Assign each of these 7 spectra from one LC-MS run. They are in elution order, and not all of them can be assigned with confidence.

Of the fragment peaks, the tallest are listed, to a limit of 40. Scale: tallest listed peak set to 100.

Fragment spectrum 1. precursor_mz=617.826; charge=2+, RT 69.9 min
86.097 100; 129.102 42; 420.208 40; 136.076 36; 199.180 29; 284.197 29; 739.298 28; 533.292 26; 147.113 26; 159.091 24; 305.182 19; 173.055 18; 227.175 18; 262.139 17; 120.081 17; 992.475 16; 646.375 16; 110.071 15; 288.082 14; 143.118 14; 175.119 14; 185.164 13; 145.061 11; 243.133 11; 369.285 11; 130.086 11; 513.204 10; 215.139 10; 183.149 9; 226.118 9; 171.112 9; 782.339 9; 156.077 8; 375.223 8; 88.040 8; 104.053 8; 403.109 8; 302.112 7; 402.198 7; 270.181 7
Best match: LLGIVPEANDGH (tentative, 60%); else another sequence or form (tentative, 40%)
Marked peaks: 156.077 y1 | 513.204 y5 | 739.298 y7 | 227.175 b2 | 284.197 b3 | 199.180 a2 | 270.181 internal-GIV | 86.097 imm. L/I | 88.040 imm. D | 110.071 imm. H

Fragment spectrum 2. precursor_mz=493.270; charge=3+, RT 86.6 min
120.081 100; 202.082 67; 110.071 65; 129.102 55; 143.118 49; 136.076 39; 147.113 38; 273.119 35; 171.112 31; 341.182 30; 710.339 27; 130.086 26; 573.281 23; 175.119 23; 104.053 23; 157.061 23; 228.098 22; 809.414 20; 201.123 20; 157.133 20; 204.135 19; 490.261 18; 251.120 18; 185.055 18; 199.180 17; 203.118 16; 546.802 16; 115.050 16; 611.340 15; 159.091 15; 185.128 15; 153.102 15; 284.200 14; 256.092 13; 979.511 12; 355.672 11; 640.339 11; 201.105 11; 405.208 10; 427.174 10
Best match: SNALLGIVHSMAHK (confident, 99%)
Mods: none; Formula: C64H108N20O18S; Monoisotopic mass: 1476.7871 Da; Share of listed intensity explained: 59%
Marked peaks: 147.113 y1 | 573.281 y5 | 710.339 y6 | 355.672 y6 2+ | 809.414 y7 | 405.208 y7 2+ | 979.511 y9 | 490.261 y9 2+ | 546.802 y10 2+ | 202.082 b2 | 273.119 b3 | 129.102 y1-H2O | 130.086 y1-NH3 | 185.055 b2-NH3 | 256.092 b3-NH3 | 143.118 internal-LG-CO | 157.133 internal-AL-CO | 171.112 internal-LG | 185.128 internal-AL | 427.174 internal-HSMA | 104.053 imm. M | 110.071 imm. H

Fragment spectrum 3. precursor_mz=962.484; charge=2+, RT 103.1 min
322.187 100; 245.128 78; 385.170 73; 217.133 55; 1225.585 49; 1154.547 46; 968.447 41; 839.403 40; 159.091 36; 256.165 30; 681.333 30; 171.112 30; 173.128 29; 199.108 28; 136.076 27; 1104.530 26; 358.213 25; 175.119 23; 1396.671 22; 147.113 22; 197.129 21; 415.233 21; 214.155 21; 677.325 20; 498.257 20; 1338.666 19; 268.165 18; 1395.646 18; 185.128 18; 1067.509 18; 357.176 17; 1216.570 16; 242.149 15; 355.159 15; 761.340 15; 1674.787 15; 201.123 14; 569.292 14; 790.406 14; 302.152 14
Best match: GLPFIYQGQELGMENVK isolated at M+1 (fairly confident, 85%); else another sequence or form (doubtful, 15%)
Mods: none; Formula: C87H135N21O26S; Monoisotopic mass: 1921.9608 Da; Share of listed intensity explained: 17%
Marked peaks: 147.113 y1 | 677.325 y6 | 790.406 y7 | 1104.530 y10 | 1395.646 y12 | 171.112 b2 | 268.165 b3 | 415.233 b4 | 136.076 imm. Y

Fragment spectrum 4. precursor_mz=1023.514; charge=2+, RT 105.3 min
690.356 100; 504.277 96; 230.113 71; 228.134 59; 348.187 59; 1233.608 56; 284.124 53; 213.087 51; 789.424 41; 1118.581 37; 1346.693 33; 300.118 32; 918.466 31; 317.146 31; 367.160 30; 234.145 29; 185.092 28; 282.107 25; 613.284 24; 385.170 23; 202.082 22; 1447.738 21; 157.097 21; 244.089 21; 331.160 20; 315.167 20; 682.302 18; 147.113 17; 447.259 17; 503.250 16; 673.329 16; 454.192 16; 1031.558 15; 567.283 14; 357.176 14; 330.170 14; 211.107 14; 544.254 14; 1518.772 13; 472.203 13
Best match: INSPDATLDSLEVWGVNSK isolated at M+1 (confident, 99%)
Mods: none; Formula: C89H141N23O32; Monoisotopic mass: 2044.0113 Da; Share of listed intensity explained: 80%
Marked peaks: 147.113 y1 | 234.145 y2 | 348.187 y3 | 447.259 y4 | 504.277 y5 | 690.356 y6 | 789.424 y7 | 918.466 y8 | 1031.558 y9 | 1118.581 y10 | 1233.608 y11 | 1346.693 y12 | 1447.738 y13 | 1518.772 y14 | 228.134 b2 | 315.167 b3 | 331.160 y3-NH3 | 673.329 y6-NH3 | 211.107 b2-NH3 | 682.302 b7-NH3 | 157.097 internal-GV | 185.092 internal-SP | 202.082 internal-NS | 213.087 internal-PD | 282.107 internal-SPD-H2O | 284.124 internal-PDA | 300.118 internal-SPD | 385.170 internal-PDAT | 613.284 internal-PDATLD

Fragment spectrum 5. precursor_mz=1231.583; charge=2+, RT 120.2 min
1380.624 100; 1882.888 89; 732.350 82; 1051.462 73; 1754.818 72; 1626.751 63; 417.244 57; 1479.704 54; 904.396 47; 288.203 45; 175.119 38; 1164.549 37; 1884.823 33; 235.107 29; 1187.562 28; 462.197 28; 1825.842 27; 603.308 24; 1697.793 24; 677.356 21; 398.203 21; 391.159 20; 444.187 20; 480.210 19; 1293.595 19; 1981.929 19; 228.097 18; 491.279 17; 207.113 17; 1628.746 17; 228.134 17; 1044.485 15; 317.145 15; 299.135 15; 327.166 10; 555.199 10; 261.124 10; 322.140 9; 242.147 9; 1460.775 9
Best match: AYSSAVGAGAFVSEIFGDEADELR isolated at M+1 (confident, 99%)
Mods: none; Formula: C108H161N27O39; Monoisotopic mass: 2460.1445 Da; Share of listed intensity explained: 79%
Marked peaks: 175.119 y1 | 288.203 y2 | 417.244 y3 | 603.308 y5 | 732.350 y6 | 904.396 y8 | 1051.462 y9 | 1164.549 y10 | 1293.595 y11 | 1380.624 y12 | 1479.704 y13 | 1626.751 y14 | 1697.793 y15 | 1754.818 y16 | 1825.842 y17 | 1882.888 y18 | 1981.929 y19 | 235.107 b2 | 322.140 b3 | 480.210 b5 | 391.159 b4-H2O | 462.197 b5-H2O | 207.113 a2 | 228.134 internal-AVG

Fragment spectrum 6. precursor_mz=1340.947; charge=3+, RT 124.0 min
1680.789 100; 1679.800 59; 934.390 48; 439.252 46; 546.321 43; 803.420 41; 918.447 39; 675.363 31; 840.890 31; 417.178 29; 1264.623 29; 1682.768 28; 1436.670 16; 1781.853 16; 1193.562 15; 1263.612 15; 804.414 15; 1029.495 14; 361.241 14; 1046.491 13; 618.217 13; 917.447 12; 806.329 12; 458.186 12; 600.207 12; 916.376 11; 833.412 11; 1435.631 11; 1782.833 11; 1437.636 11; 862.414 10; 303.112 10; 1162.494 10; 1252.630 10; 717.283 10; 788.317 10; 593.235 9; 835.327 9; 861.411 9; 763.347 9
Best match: VSSDC[Carbamidomethyl]SVAQPIIDMAGYWDAATPFGDAFQN[Deamidated]GAEGQITK isolated at M+2 (fairly confident, 90%)
Mods: carbamidomethylation on C5 and deamidation on N30; Formula: C175H260N44O61S2; Monoisotopic mass: 4017.8037 Da; Share of listed intensity explained: 64%
Marked peaks: 361.241 y3 | 546.321 y5 | 675.363 y6 | 803.420 y8 | 918.447 y9 | 1046.491 y10 | 1193.562 y11 | 1264.623 y12 | 1436.670 y14 | 1680.789 y16 | 840.890 y16 2+ | 1781.853 y17 | 806.329 b8 | 934.390 b9 | 1029.495 y10-NH3 | 618.217 b6-H2O | 717.283 b7-H2O | 788.317 b8-H2O | 916.376 b9-H2O | 439.252 internal-PIID

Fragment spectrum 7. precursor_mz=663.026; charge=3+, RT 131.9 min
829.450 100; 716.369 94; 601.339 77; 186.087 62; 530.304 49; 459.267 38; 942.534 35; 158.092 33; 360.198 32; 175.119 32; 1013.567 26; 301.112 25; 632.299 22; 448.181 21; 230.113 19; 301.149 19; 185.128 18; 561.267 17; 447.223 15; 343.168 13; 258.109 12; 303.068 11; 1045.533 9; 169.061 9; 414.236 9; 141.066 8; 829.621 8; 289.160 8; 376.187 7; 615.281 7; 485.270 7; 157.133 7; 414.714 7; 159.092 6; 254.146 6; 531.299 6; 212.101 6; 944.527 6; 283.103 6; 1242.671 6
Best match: unassigned

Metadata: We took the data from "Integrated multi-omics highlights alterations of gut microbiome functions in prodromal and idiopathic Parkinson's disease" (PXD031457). Multi-omics study (metagenomics, metatranscriptomics, metabolomics and metaproteomics) of fecal microbiomes from people with Parkinson's disease, people with idiopathic REM sleep behaviour disorder (a prodrome of Parkinson's disease) and healthy controls. These runs are label-free metaproteomics of stool samples, aimed at functional differences of the gut microbiome between the groups. Recorded for this sample: organism: human gut metagenome; material: feces. Proteolysis: trypsin. Acquisition instrument: Q Exactive HF.